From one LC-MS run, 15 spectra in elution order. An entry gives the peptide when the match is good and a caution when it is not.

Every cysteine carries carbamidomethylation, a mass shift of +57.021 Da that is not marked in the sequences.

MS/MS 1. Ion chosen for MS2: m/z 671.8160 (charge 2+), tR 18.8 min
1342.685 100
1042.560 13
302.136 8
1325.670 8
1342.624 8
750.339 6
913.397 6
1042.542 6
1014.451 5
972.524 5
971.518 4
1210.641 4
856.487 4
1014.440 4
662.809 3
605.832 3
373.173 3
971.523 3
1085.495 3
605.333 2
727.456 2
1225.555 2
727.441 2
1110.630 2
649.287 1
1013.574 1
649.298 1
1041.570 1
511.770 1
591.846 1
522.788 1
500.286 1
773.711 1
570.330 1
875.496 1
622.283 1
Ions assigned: 649.287 [y6], 750.339 [y7 +T], 913.397 [y8 +Y], 1014.451 [y9 +T], 1085.495 [y10 +A], 622.283 [y12++ +GT], 1225.555 [y12-H2O], 662.809 [prec-H2O++], 1342.624 [prec]
Assignment: VGTATYTSQN(+0.98)GSR (0.65); else VGTATYTSQ(+0.98)NGSR (0.20)
The doubt is over which residue is modified.

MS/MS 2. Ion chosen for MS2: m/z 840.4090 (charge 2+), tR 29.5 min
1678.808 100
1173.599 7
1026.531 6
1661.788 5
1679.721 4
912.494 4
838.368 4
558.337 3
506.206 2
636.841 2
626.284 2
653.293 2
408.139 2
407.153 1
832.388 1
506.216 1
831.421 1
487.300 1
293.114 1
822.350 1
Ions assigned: 487.300 [y4], 558.337 [y5 +A], 912.494 [y9], 1026.531 [y10 +N], 1173.599 [y11 +F], 636.841 [y12++ +V], 293.114 [b2 +YE], 407.153 [b3 +N], 506.216 [b4 +V], 653.293 [b5 +F], 838.368 [b7 +NA], 1678.808 [prec]
Assignment: YENVFNAPADAPSKR isolated at M+1 (0.90)

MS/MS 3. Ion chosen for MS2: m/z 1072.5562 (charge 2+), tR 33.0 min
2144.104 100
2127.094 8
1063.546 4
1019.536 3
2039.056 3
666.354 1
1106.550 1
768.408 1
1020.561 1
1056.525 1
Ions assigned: 1106.550 [y9], 666.354 [b6], 1020.561 [b10-H2O], 1063.546 [prec-H2O++], 2144.104 [prec]
Assignment: NHLTSLTGTLPNYDNN(+0.98)KLK (0.20); else NHLTSLTGTLPNYDN(+0.98)NKLK (0.20); else NHLTSLTGTLPN(+0.98)YDNNKLK (0.15); else another sequence or form (0.45)
The doubt is over which residue is modified.

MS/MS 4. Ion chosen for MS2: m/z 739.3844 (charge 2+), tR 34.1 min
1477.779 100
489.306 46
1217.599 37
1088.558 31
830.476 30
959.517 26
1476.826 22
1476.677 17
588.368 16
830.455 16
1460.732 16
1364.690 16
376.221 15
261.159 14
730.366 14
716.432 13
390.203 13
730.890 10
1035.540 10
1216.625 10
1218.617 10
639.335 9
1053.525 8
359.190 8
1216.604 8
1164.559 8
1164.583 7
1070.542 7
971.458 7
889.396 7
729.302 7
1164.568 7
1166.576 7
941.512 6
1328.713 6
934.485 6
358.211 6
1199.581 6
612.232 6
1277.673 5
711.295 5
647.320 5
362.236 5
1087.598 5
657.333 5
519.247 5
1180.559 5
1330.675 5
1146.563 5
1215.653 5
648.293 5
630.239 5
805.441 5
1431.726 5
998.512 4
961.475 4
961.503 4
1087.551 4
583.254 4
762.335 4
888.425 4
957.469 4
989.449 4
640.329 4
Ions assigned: 376.221 [y3 +QTK], 489.306 [y4 +L], 588.368 [y5 +V], 716.432 [y6 +Q], 830.476 [y7 +N], 959.517 [y8 +Q(+0.98)], 1088.558 [y9 +Q(+0.98)], 1217.599 [y10 +E], 1330.675 [y11 +L], 261.159 [b2 +FL], 390.203 [b3 +E], 519.247 [b4 +Q(+0.98)], 648.293 [b5 +Q(+0.98)], 762.335 [b6 +N], 989.449 [b8 +QV], 358.211 [y3-H2O], 359.190 [y3-NH3], 941.512 [y8-H2O], 1070.542 [y9-H2O], 1199.581 [y10-H2O], 657.333 [y11-NH3++], 971.458 [b8-H2O], 730.366 [prec-H2O++]
Assignment: FLEQ(+0.98)Q(+0.98)NQVLQTK (0.98)
Mass error: +5.6 ppm

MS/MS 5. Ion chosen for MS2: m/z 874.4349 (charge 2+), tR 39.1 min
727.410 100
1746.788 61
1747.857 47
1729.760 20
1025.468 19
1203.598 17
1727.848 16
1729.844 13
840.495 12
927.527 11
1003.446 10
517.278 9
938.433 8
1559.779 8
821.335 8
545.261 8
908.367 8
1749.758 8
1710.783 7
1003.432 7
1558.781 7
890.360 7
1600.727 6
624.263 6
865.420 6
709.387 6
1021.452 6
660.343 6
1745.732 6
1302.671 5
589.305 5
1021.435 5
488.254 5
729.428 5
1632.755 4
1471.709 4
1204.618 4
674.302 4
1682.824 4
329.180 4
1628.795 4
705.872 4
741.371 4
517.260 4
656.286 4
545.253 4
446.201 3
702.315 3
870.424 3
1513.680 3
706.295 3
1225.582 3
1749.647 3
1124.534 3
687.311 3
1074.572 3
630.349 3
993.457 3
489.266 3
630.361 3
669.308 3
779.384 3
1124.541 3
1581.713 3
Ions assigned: 517.278 [y4], 630.361 [y5 +I], 727.410 [y6 +P], 840.495 [y7 +I], 927.527 [y8 +S], 1074.572 [y9 +M(+15.99)], 1203.598 [y10 +E], 1302.671 [y11 +V], 1559.779 [y13 +Q(+0.98)Q], 545.253 [b5], 674.302 [b6 +E], 821.335 [b7 +M(+15.99)], 908.367 [b8 +S], 1021.452 [b9 +I], 1628.795 [y14-H2O], 656.286 [b6-H2O], 890.360 [b8-H2O], 1003.446 [b9-H2O], 517.260 [a5], 993.457 [a9], 865.420 [prec-H2O++], 1747.857 [prec]
Assignment: TSQ(+0.98)QVEM(+15.99)SIPINDLR (0.60); else TSQQ(+0.98)VEM(+15.99)SIPINDLR (0.40)
The doubt is over which residue is modified.

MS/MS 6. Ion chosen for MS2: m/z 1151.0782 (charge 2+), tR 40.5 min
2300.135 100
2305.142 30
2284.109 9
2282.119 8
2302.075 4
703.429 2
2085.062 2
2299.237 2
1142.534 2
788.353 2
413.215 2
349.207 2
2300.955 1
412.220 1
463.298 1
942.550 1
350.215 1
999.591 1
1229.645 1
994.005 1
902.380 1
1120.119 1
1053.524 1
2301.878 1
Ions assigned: 349.207 [y3 +TTK], 703.429 [y6 +QLI], 942.550 [y9 +PAA], 999.591 [y10 +G], 2085.062 [y20], 788.353 [b7], 902.380 [b8 +N], 412.220 [b4-H2O], 2300.135 [prec]
Assignment: TNTINDENGINN(+0.98)GPAAQLITTK isolated at M+1 (0.70); else TNTINDENGIN(+0.98)NGPAAQLITTK isolated at M+1 (0.10); else TNTINDENGIN(+0.98)N(+0.98)GPAAQLITTK (0.05)
Either deamidation, or the instrument picked a heavier isotope.

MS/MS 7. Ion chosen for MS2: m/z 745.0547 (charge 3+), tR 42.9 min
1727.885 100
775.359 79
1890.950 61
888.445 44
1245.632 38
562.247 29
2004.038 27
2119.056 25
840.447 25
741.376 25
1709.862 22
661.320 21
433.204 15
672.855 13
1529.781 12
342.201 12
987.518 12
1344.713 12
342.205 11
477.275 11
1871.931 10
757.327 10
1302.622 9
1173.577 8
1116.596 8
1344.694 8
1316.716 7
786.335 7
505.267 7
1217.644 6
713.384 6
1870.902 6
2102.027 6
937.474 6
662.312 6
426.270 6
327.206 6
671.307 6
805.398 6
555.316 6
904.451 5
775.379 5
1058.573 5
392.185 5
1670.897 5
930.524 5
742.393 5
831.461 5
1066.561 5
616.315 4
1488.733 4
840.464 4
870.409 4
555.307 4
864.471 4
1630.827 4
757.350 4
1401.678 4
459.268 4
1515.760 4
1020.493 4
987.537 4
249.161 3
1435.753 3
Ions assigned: 433.204 [y4], 562.247 [y5 +E], 661.320 [y6 +V], 775.359 [y7 +N], 888.445 [y8 +I], 987.518 [y9 +V], 1173.577 [y11 +GQ(+0.98)], 1302.622 [y12 +E], 1401.678 [y13 +V], 1529.781 [y14 +K], 1630.827 [y15 +T], 1727.885 [y16 +P], 1890.950 [y17 +Y], 2004.038 [y18 +I], 2119.056 [y19 +D], 342.201 [b3 +LDI], 505.267 [b4 +Y], 831.461 [b7 +PTK], 930.524 [b8 +V], 1116.596 [b10 +EG], 1245.632 [b11 +Q(+0.98)], 1344.713 [b12 +V], 672.855 [b12++], 1670.897 [b15 +INV], 757.350 [y7-H2O], 1709.862 [y16-H2O], 937.474 [y17-NH3++], 2102.027 [y19-NH3], 1217.644 [a11], 1316.716 [a12], 327.206 [int. PTK], 392.185 [int. DIY], 426.270 [int. PTKV], 555.316 [int. PTKVE]
Assignment: LDIYPTKVEGQ(+0.98)VINVEGNDK isolated at M+1 (0.90)

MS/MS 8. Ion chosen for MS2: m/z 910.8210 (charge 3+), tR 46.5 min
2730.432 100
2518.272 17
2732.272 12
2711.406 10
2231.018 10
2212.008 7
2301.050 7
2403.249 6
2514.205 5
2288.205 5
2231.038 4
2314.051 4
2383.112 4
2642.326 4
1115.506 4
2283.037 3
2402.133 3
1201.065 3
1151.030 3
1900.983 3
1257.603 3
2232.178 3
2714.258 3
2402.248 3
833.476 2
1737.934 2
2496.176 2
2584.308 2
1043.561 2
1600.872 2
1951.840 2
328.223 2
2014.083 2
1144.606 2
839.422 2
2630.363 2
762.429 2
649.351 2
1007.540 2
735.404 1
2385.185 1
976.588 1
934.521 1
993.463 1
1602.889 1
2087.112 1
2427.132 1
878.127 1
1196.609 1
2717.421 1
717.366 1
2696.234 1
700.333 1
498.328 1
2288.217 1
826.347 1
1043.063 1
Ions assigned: 735.404 [y6], 976.588 [y8 +LK], 1600.872 [y14], 1737.934 [y15 +H], 1900.983 [y16 +Y], 2014.083 [y17 +I], 1007.540 [y17++], 1043.063 [y18++ +A], 2232.178 [y19 +F], 2403.249 [y21 +NG], 2518.272 [y22 +D], 717.366 [b7], 2584.308 [b23], 328.223 [y3-NH3], 700.333 [b7-NH3], 2730.432 [prec], 1043.561 [y18++ isotope]
Assignment: VIDNGFAIYHGPINQ(+0.98)NLKFENVVK (0.35); else VIDNGFAIYHGPINQN(+0.98)LKFENVVK (0.30); else VIDNGFAIYHGPIN(+0.98)QNLKFENVVK (0.20)
The doubt is over which residue is modified.

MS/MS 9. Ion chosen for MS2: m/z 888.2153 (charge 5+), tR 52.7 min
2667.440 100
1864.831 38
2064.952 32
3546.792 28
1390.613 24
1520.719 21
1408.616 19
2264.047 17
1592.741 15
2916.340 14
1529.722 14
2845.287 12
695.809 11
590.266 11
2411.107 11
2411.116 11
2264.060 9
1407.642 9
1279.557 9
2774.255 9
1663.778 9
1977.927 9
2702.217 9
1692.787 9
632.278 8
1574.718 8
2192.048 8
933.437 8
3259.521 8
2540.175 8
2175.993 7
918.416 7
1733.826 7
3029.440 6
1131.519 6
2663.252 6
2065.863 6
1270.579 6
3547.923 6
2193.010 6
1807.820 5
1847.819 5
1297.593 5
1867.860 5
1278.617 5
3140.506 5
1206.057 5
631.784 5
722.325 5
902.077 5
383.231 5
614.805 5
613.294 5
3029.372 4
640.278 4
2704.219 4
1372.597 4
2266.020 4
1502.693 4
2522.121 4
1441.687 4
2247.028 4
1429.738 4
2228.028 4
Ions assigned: 1529.722 [y14], 1692.787 [y15 +Y], 1807.820 [y16 +D], 1864.831 [y17 +G], 1977.927 [y18 +I], 2064.952 [y19 +S], 2193.010 [y20 +Q], 2264.047 [y21 +A], 2411.116 [y22 +F], 1206.057 [y22++], 2540.175 [y23 +E], 1270.579 [y23++], 2774.255 [y25 +AY], 2845.287 [y26 +A], 2916.340 [y27 +A], 3029.440 [y28 +I], 1867.860 [y34++], 918.416 [b8], 590.266 [b10++ +NF], 1408.616 [b12 +TQ], 1592.741 [b14 +IA], 1663.778 [b15 +A], 1847.819 [y17-NH3], 2175.993 [y20-NH3], 2247.028 [y21-NH3], 2522.121 [y23-H2O], 3140.506 [y29-NH3], 631.784 [b11-H2O++], 632.278 [b11-NH3++], 1390.613 [b12-H2O], 695.809 [b12-H2O++], 1574.718 [b14-H2O], 2228.028 [b20-NH3], 1278.617 [b23-NH3++]
Assignment: RPN(+0.98)GYNQSNFTQIAAAYEFAQSIGDYSTNSPNHHGTPPQR (0.70); else RPNGYN(+0.98)QSNFTQIAAAYEFAQSIGDYSTNSPNHHGTPPQR (0.10); else RPNGYNQ(+0.98)SNFTQIAAAYEFAQSIGDYSTNSPNHHGTPPQR (0.05); else another sequence or form (0.15)
The doubt is over which residue is modified.

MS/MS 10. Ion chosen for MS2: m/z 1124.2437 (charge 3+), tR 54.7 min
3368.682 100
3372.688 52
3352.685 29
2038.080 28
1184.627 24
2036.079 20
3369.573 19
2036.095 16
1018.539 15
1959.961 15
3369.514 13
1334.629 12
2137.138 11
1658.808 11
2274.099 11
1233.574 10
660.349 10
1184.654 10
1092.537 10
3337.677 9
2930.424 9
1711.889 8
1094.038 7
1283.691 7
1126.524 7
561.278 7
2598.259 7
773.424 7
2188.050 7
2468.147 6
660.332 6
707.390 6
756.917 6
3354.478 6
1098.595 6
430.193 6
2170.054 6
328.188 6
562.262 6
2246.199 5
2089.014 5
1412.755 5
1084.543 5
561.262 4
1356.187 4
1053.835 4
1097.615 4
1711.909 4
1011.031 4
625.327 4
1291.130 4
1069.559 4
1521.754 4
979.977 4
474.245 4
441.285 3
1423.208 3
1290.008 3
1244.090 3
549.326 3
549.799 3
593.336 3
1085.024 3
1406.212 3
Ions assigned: 474.245 [y4], 561.278 [y5 +S], 660.349 [y6 +V], 773.424 [y7 +L], 1097.615 [y10 +PNL], 1184.627 [y11 +S], 1283.691 [y12 +V], 1711.909 [y16], 2036.095 [y19 +PNI], 1018.539 [y19++], 2137.138 [y20 +T], 1521.754 [y29++], 328.188 [b3 +DVL], 1233.574 [b12], 1334.629 [b13 +T], 1658.808 [b16 +PNI], 625.327 [int. PNISNV]
Assignment: DVLISTGSNSCVTPNISNVQVSPNLLVSNANR isolated at M+1 (0.90)

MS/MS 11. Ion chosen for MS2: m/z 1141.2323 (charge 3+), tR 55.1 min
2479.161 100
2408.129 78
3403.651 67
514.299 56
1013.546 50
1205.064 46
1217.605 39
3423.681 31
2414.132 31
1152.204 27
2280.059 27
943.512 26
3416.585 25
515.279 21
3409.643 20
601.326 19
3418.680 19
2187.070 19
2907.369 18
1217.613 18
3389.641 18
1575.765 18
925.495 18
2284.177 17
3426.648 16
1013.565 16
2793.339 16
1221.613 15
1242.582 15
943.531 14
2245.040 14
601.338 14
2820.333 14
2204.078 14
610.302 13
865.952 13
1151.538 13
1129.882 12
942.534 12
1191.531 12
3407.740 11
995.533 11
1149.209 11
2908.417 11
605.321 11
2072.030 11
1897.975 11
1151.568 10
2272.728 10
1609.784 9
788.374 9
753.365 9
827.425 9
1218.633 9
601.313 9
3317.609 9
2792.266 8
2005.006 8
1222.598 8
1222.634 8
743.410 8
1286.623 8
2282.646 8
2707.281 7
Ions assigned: 514.299 [y5], 601.326 [y6 +S], 1217.613 [y11], 753.365 [y14++ +SSN], 2408.129 [y23], 2479.161 [y24 +A], 2907.369 [y28], 515.279 [b5], 943.512 [b9], 2908.417 [b28], 827.425 [b8-NH3], 925.495 [b9-H2O], 2187.070 [b22-H2O], 2414.132 [b24-NH3]
Assignment: ISNSILN(+0.98)TVAPNSSAFIDASSNPEYNLSPNVGK (0.35); else ISNSILNTVAPN(+0.98)SSAFIDASSNPEYNLSPNVGK (0.05); else ISN(+0.98)SILNTVAPNSSAFIDASSNPEYNLSPNVGK (0.05); else another sequence or form (0.55)
The doubt is over which residue is modified.

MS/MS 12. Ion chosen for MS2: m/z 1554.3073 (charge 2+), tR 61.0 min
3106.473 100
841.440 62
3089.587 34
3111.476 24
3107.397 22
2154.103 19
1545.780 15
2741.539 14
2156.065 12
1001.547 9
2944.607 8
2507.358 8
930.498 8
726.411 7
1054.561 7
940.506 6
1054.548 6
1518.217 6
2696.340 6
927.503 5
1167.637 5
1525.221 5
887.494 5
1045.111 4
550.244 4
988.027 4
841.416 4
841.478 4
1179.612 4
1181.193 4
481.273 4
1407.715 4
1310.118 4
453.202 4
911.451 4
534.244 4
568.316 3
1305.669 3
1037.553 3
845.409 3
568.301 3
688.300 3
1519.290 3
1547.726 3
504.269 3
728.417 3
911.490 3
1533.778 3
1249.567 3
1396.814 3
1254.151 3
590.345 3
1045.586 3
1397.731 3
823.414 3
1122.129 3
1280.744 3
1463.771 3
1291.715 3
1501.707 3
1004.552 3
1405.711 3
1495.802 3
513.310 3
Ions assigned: 534.244 [y4], 841.440 [y7 +PPL], 940.506 [y8 +V], 1054.548 [y9 +N], 1167.637 [y10 +L], 2696.340 [y25], 1405.711 [y26++ +N], 726.411 [b7], 930.498 [b9 +GF], 1001.547 [b10 +A], 481.273 [b5-H2O], 1545.780 [prec-NH3++]
Assignment: AIINSNLGFAPSNN(+0.98)GENIILNVPPLTEER (0.55); else AIINSNLGFAPSNNGEN(+0.98)IILNVPPLTEER (0.15); else AIINSNLGFAPSN(+0.98)NGENIILNVPPLTEER (0.15); else another sequence or form (0.15)
The doubt is over which residue is modified.

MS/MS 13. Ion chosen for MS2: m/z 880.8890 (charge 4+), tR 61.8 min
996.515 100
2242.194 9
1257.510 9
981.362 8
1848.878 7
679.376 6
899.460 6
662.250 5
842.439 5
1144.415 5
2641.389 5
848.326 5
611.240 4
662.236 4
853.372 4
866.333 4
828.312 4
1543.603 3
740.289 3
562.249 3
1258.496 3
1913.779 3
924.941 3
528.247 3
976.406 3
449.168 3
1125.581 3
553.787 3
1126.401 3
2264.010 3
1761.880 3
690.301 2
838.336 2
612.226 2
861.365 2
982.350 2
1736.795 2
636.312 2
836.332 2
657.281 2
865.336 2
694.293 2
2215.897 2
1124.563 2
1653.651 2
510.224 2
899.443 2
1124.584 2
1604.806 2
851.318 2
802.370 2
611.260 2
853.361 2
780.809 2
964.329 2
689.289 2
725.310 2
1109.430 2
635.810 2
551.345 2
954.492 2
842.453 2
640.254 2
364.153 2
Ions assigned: 679.376 [y5], 842.439 [y6 +Y], 899.460 [y7 +G], 996.515 [y8 +P], 1124.584 [y9 +Q], 1848.878 [y15], 924.941 [y15++], 364.153 [b3 +ESF], 866.333 [b7], 981.362 [b8 +D], 1144.415 [b9 +Y], 1257.510 [b10 +I], 1543.603 [b13 +DNG], 1913.779 [b16 +QIE], 553.787 [y9-H2O++], 635.810 [y10-NH3++], 662.236 [b6-H2O], 848.326 [b7-H2O], 964.329 [b8-NH3], 1126.401 [b9-H2O], 1653.651 [b14-H2O], 2215.897 [b19-NH3], 838.336 [a7], 449.168 [int. EGFD], 636.312 [y10-NH3++ isotope], 1125.581 [y9 isotope]
Assignment: ESFSNDWDYIDNGQIEGFDYQPGYEYVLR isolated at M+1 (0.90)

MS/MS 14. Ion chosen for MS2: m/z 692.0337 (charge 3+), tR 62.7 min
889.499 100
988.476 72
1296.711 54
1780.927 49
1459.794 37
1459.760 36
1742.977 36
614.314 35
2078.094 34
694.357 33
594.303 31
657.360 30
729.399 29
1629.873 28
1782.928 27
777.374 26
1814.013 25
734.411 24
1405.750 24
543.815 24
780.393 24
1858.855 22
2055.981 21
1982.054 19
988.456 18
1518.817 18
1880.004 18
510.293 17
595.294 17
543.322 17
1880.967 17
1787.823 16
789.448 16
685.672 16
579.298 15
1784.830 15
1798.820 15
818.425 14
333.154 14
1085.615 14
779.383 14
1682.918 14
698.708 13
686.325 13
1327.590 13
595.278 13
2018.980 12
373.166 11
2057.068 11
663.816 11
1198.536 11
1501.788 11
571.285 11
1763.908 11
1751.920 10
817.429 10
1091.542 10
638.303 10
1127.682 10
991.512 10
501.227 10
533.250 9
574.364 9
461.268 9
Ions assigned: 461.268 [y4], 574.364 [y5 +L], 889.499 [y8 +SDI], 1085.615 [y10 +PV], 543.322 [y10++], 1296.711 [y12 +PN], 1459.794 [y13 +Y], 1814.013 [y16 +IQI], 373.166 [b4], 501.227 [b5 +Q], 614.314 [b6 +I], 777.374 [b7 +Y], 988.476 [b9 +PN], 1682.918 [y15-H2O]
Assignment: N(+0.98)SGIQIYPNPVSDILNVTK isolated at M+1 (0.65); else another sequence or form (0.35)

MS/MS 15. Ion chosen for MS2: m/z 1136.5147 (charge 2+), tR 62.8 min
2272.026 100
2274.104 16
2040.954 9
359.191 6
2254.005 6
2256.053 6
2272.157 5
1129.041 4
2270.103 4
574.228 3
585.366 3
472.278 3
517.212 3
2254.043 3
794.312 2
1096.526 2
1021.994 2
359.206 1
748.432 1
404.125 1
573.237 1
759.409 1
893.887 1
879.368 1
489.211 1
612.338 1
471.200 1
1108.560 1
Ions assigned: 359.191 [y3 +PDK], 472.278 [y4 +L], 585.366 [y5 +L], 748.432 [y6 +Y], 2040.954 [y18], 404.125 [b4], 517.212 [b5 +I], 574.228 [b6 +G], 794.312 [b8 +GY], 489.211 [a5], 2272.026 [prec]
Assignment: CAN(+0.98)GIGGYCDNVLEYLLPDK (0.85); else another sequence or form (0.15)
Mass error: -1.7 ppm

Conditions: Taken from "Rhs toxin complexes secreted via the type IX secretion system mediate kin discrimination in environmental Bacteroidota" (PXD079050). The analysed material came from Chryseobacterium nematophagum. Conditions of this sample: material: culture supernatant (secreted proteins); genotype: wild type; time: overnight culture; extract: TCA precipitation. Cleavage enzyme: trypsin. The instrument in this experiment was timsTOF HT.